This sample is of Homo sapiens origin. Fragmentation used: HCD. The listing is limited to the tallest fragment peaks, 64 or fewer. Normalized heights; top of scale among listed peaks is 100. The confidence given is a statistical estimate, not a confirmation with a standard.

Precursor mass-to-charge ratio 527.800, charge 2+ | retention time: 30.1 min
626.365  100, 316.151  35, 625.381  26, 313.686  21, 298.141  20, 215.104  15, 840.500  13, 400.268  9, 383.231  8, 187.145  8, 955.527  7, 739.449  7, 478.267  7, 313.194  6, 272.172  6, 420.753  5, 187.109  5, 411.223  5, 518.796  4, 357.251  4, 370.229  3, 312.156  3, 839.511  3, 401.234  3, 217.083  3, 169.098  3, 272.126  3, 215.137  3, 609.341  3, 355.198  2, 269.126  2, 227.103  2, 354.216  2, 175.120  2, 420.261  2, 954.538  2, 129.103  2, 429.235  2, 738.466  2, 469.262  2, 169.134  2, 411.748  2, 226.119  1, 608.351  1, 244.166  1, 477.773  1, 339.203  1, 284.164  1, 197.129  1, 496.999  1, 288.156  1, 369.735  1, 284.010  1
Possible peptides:
  VDTLPQ(deam)KPR [0.99]
Modifications: deamidation on Q6 | Elemental formula: C46H79N13O15 | Monoisotopic mass: 1053.5819 Da | Intensity explained: 75% | Cleavages seen: 7 of 8 | Source protein: Uteroglobin (SCGB1A1, P11684) | Position in protein: 66-74 | Organism: Homo sapiens | Neutral mass: 1053.585 Da | Stretches of unproven order: P5-Q6
Peaks accounted for: y5 = 626.365 | b3 = 316.151 | y5++ = 313.686 | b3-H2O = 298.141 | b2 = 215.104 | y7 = 840.500 | y3 = 400.268 | y8 = 955.527 | y6 = 739.449 | y8++ = 478.267 | y2 = 272.172 | y7++ = 420.753 | a2 = 187.109 | b4-H2O = 411.223 | precursor-H2O++ = 518.796 | y6++ = 370.229 | internal DT = 217.083 | y5-NH3 = 609.341 | internal PQ(deam)K = 355.198 | internal PQ(deam) = 227.103 | y1 = 175.120 | b4 = 429.235 | y8-H2O++ = 469.262 | y7-H2O++ = 411.748 | a3 = 288.156